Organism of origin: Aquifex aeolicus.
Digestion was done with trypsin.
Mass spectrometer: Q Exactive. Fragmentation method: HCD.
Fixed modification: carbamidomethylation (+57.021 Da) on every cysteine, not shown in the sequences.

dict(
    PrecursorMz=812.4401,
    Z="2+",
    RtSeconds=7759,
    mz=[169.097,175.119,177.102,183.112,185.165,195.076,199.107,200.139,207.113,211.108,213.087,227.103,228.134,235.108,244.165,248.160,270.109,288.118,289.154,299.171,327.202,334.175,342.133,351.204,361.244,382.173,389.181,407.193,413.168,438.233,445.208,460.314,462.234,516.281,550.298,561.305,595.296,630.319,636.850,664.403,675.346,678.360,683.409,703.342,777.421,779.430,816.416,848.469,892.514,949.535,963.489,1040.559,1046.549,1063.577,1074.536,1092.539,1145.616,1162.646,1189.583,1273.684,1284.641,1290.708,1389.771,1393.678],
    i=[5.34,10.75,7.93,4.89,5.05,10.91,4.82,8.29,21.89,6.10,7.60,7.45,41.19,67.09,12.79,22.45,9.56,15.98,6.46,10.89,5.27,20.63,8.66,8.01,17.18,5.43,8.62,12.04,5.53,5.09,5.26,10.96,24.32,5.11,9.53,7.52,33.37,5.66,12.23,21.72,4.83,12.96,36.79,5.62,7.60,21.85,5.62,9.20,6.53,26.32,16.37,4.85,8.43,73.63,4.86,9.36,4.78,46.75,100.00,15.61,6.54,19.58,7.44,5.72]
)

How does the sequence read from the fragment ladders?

Neutral mass 1622.866 Da (precursor m/z 812.4401, 2+).

In the y series, reading runs from the C-terminus and begins at water plus a proton (19.018):
y2 248.160: +229.142 = possibly K + T
y3 361.244: +113.084 = L/I
y4 460.314: +99.070 = V
y6 664.403: +204.089 = possibly F + G
y7 779.430: +115.027 = D
y8 892.514: +113.084 = L/I
y9 949.535: +57.021 = G
y10 1063.577: +114.042 = N
y11 1162.646: +99.069 = V
y12 1290.708: +128.062 = Q
y13 1389.771: +99.063 = V
What remains between the final y ion and the whole peptide (MH+)? 234.10 = possibly A + Y, or F + S, or H + P

b ions, from the N-terminus, starting at a proton (1.007):
b2 235.108: +234.101 = possibly A + Y, or F + S, or H + P
b3 334.175: +99.067 = V
b4 462.234: +128.059 = Q
b5 561.305: +99.071 = V
b6 675.346: +114.041 = N

Partial sequence: <gap 234.101>VQVNGLD<gap 204.089>VL<gap 229.142>. Any L could be I.

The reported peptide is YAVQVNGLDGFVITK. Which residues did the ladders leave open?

234.101: YA, 234.100 by calculation
204.089: GF, 204.090 by calculation
229.142: TK, 229.143 by calculation
Whole peptide: calculated 1622.867 Da, measured 1622.866.

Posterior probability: 99%
Ion assignments: int. VQ-CO = 200.139, a2 = 207.113, int. VQ = 228.134, b2 = 235.108, y2 = 248.160, int. AVQ = 299.171, int. VQV = 327.202, b3 = 334.175, y3 = 361.244, b4-NH3 = 445.208, y4 = 460.314, b4 = 462.234, b5 = 561.305, y12-H2O^2+ = 636.850, y6 = 664.403, b6 = 675.346, y7 = 779.430, y8 = 892.514, y9 = 949.535, y10-NH3 = 1046.549, y10 = 1063.577, y11-NH3 = 1145.616, y11 = 1162.646, y12-NH3 = 1273.684, y12 = 1290.708, y13 = 1389.771
Probably co-isolated: ETGFPEDAVQFIDR, 2+, precursor 812.39. Ions: y1 = 175.119, b3 = 288.118, y4 = 550.298, y5 = 678.360, y6 = 777.421, y8 = 963.489, y10 = 1189.583, y12 = 1393.678